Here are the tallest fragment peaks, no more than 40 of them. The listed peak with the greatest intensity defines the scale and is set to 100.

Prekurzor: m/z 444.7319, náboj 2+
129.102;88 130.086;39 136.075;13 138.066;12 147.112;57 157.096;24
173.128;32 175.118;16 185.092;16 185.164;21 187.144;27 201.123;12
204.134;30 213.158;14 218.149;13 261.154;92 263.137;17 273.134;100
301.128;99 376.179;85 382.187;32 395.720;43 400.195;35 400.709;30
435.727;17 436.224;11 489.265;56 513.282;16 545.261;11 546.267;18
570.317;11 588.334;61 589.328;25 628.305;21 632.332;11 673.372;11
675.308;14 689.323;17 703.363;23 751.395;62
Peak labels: 147.112 -> y1, 204.134 -> y2, 261.154 -> y3, 376.179 -> y4, 489.265 -> y5, 588.334 -> y6, 751.395 -> y7, 301.128 -> b2, 400.195 -> b3, 513.282 -> b4, 628.305 -> b5, 129.102 -> y1-H2O, 130.086 -> y1-NH3, 382.187 -> b3-H2O, 273.134 -> a2, 435.727 -> prec-H2O(2+), 436.224 -> prec-NH3(2+), 185.164 -> internal-VL-CO, 213.158 -> internal-VL, 263.137 -> internal-YV, 136.075 -> immonium Y
Proposed sequence: HYVLN(+0.98)GGK - confident
Mods: deamidation on N5
Monoisotopic mass: 887.4501 Da
Mass error: -1.0 ppm
Bond coverage: 7 of 7
Protein: Very long-chain specific acyl-CoA dehydrogenase, mitochondrial (acdh-12, Q19057)
Location: 209-216
Protein's organism: Caenorhabditis elegans
Stretches of unproven order: none

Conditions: The biological source of the sample is Caenorhabditis elegans. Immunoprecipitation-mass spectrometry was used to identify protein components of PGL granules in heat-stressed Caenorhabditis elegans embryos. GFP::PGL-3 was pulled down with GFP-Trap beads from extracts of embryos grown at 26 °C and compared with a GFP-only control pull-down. Sample conditions: material: embryos; treatment: heat stress (26 °C); extract: GFP-Trap immunoprecipitation. Enzyme: trypsin. Instrument: Orbitrap Exploris 480, HCD.